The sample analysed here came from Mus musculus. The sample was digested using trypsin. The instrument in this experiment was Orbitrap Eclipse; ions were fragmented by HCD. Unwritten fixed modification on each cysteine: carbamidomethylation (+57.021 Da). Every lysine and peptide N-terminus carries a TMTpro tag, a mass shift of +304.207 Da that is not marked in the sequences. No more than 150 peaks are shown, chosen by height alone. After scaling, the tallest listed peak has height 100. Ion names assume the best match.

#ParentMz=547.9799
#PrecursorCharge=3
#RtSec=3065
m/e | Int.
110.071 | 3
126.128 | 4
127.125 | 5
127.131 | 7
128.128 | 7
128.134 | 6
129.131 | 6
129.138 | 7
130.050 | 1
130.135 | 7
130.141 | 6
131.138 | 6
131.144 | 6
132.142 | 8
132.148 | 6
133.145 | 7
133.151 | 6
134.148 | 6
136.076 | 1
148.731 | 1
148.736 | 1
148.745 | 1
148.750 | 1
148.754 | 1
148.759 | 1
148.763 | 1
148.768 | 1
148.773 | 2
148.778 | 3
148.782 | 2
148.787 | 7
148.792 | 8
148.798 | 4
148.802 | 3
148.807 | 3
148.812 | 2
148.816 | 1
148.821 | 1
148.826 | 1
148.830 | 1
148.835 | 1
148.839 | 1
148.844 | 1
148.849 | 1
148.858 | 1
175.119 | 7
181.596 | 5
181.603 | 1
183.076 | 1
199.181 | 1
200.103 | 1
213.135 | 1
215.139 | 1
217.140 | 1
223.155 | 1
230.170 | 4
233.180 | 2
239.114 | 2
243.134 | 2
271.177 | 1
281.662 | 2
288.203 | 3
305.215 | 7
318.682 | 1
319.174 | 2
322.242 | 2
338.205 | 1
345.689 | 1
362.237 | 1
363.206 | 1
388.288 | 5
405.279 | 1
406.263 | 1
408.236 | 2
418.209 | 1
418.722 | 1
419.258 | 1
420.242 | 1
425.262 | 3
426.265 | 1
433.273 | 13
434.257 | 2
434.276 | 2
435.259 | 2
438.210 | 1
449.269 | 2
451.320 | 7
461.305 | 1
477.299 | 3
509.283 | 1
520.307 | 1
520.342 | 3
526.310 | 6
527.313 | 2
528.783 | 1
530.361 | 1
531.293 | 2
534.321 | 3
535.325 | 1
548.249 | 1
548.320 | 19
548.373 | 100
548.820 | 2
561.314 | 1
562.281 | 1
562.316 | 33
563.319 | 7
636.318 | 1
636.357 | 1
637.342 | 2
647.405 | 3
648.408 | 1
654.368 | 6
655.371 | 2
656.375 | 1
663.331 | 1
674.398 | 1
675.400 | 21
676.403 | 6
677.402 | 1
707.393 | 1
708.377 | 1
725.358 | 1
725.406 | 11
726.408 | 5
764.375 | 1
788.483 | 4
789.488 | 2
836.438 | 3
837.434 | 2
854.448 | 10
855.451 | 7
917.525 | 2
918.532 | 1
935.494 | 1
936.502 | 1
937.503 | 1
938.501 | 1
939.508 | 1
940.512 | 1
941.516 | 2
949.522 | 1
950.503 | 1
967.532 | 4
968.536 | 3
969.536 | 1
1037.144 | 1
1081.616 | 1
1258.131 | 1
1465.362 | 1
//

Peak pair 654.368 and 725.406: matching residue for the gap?
Taking the difference yields 71.038, in agreement with alanine (A), residue mass 71.037.

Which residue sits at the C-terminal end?
Arginine, R.

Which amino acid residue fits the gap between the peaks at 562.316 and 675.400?
Gap of 113.084 observed, consistent with residue mass 113.084 for leucine or isoleucine (L/I).

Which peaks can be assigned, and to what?
110.071 is imm(H), 126.128 is reporter ion, 127.125 is reporter ion, 127.131 is reporter ion, 128.128 is reporter ion, 128.134 is reporter ion, 129.131 is reporter ion, 129.138 is reporter ion, 130.135 is reporter ion, 130.141 is reporter ion, 131.138 is reporter ion, 131.144 is reporter ion, 132.142 is reporter ion, 132.148 is reporter ion, 133.145 is reporter ion, 133.151 is reporter ion, 134.148 is reporter ion, 175.119 is y1, 200.103 is internal-AQ, 213.135 is y3 2+, 215.139 is internal-EL-CO, 239.114 is internal-TH, 243.134 is internal-EL, 271.177 is y2-NH3, 288.203 is y2, 305.215 is tag ion, 318.682 is y5-H2O 2+, 319.174 is y5-NH3 2+, 363.206 is y6 2+, 405.279 is a1, 408.236 is y3-NH3, 418.722 is y7-H2O 2+, 425.262 is y3, 426.265 is y3 isotope, 433.273 is b1, 434.276 is b1 isotope, 438.210 is internal-AQTH, 509.283 is y4-NH3, 526.310 is y4, 527.313 is y4 isotope, 534.321 is a2, 535.325 is a2 isotope, 562.316 is b2, 563.319 is b2 isotope, 636.357 is y5-H2O, 637.342 is y5-NH3, 647.405 is a3, 648.408 is a3 isotope, 654.368 is y5, 655.371 is y5 isotope, 656.375 is y5 2nd isotope, 675.400 is b3, 676.403 is b3 isotope, 677.402 is b3 2nd isotope, 707.393 is y6-H2O, 708.377 is y6-NH3, 725.406 is y6, 726.408 is y6 isotope, 788.483 is b4, 789.488 is b4 isotope, 836.438 is y7-H2O, 837.434 is y7-H2O isotope, 854.448 is y7, 855.451 is y7 isotope, 917.525 is b5, 918.532 is b5 isotope, 949.522 is y8-H2O, 950.503 is y8-NH3, 967.532 is y8, 968.536 is y8 isotope, 969.536 is y8 2nd isotope

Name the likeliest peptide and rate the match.
* QELLEAQTHIR - 0.99

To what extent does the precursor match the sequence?
The theoretical m/z is 547.9796, which gives an error of +0.5 ppm.

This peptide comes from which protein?
Dehydrogenase/reductase SDR family member 11 (Dhrs11, Q3U0B3), residues 182 to 192.

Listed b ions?
b1, b2, b3, b4 and b5.